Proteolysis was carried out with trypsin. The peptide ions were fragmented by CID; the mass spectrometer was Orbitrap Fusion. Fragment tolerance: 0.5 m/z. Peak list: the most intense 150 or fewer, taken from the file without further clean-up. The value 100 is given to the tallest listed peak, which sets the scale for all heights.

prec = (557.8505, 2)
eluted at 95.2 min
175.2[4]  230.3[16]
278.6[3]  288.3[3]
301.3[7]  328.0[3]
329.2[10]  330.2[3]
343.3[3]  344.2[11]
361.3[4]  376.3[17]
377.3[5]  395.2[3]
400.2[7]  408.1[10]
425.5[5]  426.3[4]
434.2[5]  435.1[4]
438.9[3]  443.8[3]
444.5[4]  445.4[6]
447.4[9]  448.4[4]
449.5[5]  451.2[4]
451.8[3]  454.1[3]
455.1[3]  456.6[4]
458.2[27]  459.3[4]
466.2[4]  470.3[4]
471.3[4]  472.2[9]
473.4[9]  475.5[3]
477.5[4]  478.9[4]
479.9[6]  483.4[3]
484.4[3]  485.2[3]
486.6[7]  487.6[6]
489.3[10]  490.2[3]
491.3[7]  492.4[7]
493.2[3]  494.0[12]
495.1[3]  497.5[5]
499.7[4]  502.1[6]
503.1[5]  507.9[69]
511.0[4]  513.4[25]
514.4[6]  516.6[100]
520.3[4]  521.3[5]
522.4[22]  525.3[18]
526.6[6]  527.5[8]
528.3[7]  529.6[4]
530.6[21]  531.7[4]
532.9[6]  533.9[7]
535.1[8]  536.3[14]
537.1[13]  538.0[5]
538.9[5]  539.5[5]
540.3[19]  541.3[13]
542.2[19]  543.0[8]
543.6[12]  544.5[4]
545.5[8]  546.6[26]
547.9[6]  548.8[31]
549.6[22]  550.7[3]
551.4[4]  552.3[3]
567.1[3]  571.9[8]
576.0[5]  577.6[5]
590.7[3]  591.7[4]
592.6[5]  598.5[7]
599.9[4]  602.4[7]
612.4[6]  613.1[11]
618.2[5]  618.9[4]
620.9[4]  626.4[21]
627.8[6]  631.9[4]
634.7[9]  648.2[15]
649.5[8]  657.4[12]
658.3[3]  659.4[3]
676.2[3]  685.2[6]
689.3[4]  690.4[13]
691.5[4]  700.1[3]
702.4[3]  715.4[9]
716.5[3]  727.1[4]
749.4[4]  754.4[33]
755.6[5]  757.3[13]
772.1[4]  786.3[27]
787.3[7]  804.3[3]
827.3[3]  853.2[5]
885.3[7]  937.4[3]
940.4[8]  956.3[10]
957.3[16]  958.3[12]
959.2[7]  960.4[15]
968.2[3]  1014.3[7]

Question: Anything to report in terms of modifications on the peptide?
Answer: Yes, it is modified: a TMT 6/10/11-plex tag on the N-terminus.

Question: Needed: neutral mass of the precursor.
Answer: Multiplying (m/z − 1.00728) by 2 gives a neutral mass of 1113.686 Da.

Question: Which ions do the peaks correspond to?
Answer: 175.2 = y1 +R, 489.3 = y3 +QW, 715.4 = y5 +LI, 786.3 = y6 +A, 329.2 = b1 +[TMT6plex]-V, 400.2 = b2 +A, 513.4 = b3 +L, 626.4 = b4 +I, 754.4 = b5 +Q, 344.2 = y2-NH3, 472.2 = y3-NH3, 548.8 = prec-H2O 2+, 490.2 = y3 isotope, 514.4 = b3 isotope, 716.5 = y5 isotope, 755.6 = b5 isotope, 787.3 = y6 isotope

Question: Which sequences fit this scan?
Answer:
* [TMT6plex]-VALIQWR (prob. 99%)

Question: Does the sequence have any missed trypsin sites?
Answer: It has none.

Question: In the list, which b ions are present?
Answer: b1, b2, b3, b4 and b5.